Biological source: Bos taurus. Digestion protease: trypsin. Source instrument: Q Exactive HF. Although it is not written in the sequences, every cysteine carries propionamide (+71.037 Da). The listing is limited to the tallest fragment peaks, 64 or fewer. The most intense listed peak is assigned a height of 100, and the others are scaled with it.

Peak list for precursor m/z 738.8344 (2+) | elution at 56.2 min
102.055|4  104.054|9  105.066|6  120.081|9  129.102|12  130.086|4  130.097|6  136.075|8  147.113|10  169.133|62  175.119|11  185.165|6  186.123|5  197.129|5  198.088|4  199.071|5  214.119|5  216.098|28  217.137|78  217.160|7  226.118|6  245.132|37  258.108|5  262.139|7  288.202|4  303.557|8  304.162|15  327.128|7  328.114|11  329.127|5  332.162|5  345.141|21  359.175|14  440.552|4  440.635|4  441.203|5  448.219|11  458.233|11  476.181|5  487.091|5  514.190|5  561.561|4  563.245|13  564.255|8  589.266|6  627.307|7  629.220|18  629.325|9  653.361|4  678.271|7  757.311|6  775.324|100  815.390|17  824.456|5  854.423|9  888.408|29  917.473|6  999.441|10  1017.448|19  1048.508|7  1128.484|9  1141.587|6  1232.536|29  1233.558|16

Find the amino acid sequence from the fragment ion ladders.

A precursor at m/z 738.8344 with charge 2+ means a neutral mass of 1475.654 Da.

We read the y series from the C-terminus, starting from water plus a proton (19.018):
y1 147.113: +128.095 = K
y2 262.139: +115.026 = D
y3 448.219: +186.080 = W
y4 563.245: +115.026 = D
y5 678.271: +115.026 = D
y6 775.324: +97.053 = P
y7 888.408: +113.084 = L/I
y8 1017.448: +129.040 = E
y10 1232.536: +215.088 = a gap that fits N + T, or Q + S (order open)
Spacing between the final y ion and MH+: 244.13 = a gap that fits F + P, or L/I + M (order open)

b-ion series, N-terminus onward, starting at 1.007 (a proton):
b2 245.132: +244.125 = a gap that fits F + P, or L/I + M (order open)
b3 332.162: +87.030 = S
b5 589.266: +257.104 = a gap that fits A + W, or E + Q (order open)

The complement of y 1017.448 lies 128.06 from b 332.162: Q

Putting the steps together: <244.125>SQELPDDWDK. This is not a full sequence. Leu and Ile weigh the same, so both are written L.

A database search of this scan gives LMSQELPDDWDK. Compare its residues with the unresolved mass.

LM weighs 244.125, for the gap of 244.125.
Total: 1475.660 Da calculated, 1475.654 Da from the precursor.

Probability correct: 0.99
Peak labels:
- 102.055: Imm-E
- 104.054: Imm-M
- 129.102: y1-H2O
- 130.086: y1-NH3
- 147.113: y1
- 198.088: internal SQ-H2O
- 216.098: internal SQ
- 217.137: a2
- 245.132: b2
- 258.108: internal QE
- 262.139: y2
- 327.128: internal SQE-H2O
- 328.114: internal PDD
- 332.162: b3
- 345.141: internal SQE
- 448.219: y3
- 476.181: internal MSQE
- 514.190: internal PDDW
- 563.245: y4
- 564.255: y9-H2O 2+
- 589.266: b5
- 629.220: internal PDDWD
- 678.271: y5
- 757.311: y6-H2O
- 775.324: y6
- 888.408: y7
- 999.441: y8-H2O
- 1017.448: y8
- 1128.484: y9-NH3
- 1232.536: y10